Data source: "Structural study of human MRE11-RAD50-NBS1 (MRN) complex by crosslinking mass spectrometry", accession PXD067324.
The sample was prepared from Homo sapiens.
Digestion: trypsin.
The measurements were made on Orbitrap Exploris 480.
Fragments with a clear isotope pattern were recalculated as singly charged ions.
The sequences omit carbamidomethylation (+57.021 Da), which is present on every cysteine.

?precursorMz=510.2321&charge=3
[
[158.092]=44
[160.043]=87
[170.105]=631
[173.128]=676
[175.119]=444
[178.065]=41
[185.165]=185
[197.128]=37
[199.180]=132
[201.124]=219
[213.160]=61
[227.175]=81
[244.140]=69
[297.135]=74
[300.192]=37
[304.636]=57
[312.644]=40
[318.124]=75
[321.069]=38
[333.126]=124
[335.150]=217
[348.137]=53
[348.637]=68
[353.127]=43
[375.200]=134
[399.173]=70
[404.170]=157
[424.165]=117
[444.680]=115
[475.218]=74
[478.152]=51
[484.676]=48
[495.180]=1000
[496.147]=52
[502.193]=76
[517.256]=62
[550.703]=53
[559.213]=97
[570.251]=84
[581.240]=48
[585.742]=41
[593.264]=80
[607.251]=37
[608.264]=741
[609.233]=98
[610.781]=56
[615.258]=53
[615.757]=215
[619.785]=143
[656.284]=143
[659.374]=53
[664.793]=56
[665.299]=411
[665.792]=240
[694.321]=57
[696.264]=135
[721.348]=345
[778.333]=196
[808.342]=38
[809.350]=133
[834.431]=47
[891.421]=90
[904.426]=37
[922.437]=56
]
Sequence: SLVLNDLLICCR plus an iron(III) ion in place of three protons (+52.911 Da), site not determined
Estimated confidence: 0.90
Protein: Serine-protein kinase ATM (ATM, Q13315)
Precursor neutral mass: 1527.674 Da
Ions assigned:
* 495.180 = y3
* 608.264 = y4
* 173.128 = a2
* 175.119 = y1
* 721.348 = y5
* 201.124 = b2
* 335.150 = y2
* 185.165 = internal-LV-CO
* 199.180 = internal-LL-CO
* 227.175 = internal-LL
* 318.124 = y2-NH3
* 213.160 = internal-LV
* 304.636 = y4++
* 664.793 = y10++
* 615.258 = y9++
* 478.152 = y3-NH3
* 834.431 = y6
* 158.092 = y1-NH3
* 808.342 = b7
* 321.069 = internal-CC
* 300.192 = b3